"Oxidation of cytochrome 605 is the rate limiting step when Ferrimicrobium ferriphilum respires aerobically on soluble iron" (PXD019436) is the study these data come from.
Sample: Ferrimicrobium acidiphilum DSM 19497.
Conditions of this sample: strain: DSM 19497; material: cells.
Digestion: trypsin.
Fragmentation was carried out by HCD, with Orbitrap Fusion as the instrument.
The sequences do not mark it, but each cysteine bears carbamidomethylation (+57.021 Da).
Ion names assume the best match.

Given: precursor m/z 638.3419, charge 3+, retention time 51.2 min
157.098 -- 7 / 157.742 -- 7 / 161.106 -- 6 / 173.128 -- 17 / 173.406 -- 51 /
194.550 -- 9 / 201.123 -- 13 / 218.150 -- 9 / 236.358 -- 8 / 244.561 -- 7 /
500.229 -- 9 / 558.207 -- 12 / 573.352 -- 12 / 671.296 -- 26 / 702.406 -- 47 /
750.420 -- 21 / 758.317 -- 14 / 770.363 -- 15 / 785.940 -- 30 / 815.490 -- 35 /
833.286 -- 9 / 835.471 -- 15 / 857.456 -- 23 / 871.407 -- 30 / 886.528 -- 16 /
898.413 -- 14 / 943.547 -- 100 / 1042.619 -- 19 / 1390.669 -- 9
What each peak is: y2 +AK 218.150 | y6 702.406 | y7 +I 815.490 | y8 +A 886.528 | y9 +G 943.547 | y10 +V 1042.619 | b2 +VT 201.123 | b7 758.317 | b8 +L 871.407 | a2 173.128 | int. VG 157.098 | int. PEDSE 558.207
Candidate: VTPEDSELVGAIEELLAK
Estimated confidence: 99%
PTMs: none
Calculated mass: 1912.0041 Da
Precursor mass error: -0.1 ppm
Intensity explained: 54%
Bond coverage: 8 of 17
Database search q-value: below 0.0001
Protein: Glutathione peroxidase (gpx1, A0A0D8FS71)
Residues: 145-162
Species: Ferrimicrobium acidiphilum
Measured neutral mass: 1912.004 Da
Specificity: one end was not made by the enzyme